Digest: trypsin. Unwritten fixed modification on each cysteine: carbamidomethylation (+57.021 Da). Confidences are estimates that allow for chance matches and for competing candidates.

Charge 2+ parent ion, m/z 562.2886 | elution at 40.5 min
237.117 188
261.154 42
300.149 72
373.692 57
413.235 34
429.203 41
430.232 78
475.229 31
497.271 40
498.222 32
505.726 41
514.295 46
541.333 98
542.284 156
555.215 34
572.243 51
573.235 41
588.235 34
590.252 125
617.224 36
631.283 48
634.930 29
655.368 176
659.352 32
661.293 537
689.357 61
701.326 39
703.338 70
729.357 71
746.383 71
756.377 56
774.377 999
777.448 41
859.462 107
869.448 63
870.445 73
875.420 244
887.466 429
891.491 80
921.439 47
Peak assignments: y7 at 777.45; y8 at 891.49; b4 at 475.23; b5 at 590.25; b6 at 661.29; b7 at 774.38; b8 at 887.47; b5-H2O at 572.24; b5-NH3 at 573.24; b7-H2O at 756.38; b8-H2O at 869.45; b8-NH3 at 870.45; a7 at 746.38; a8 at 859.46; internal DAII at 413.24; internal NKDA at 429.20
Assignment: TMNKDAIIFA
Probability: 99%
Monoisotopic mass: 1122.5743 Da
Error: -10.4 ppm
Bond coverage: 7 of 9
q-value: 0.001
Termini: one end was not made by the enzyme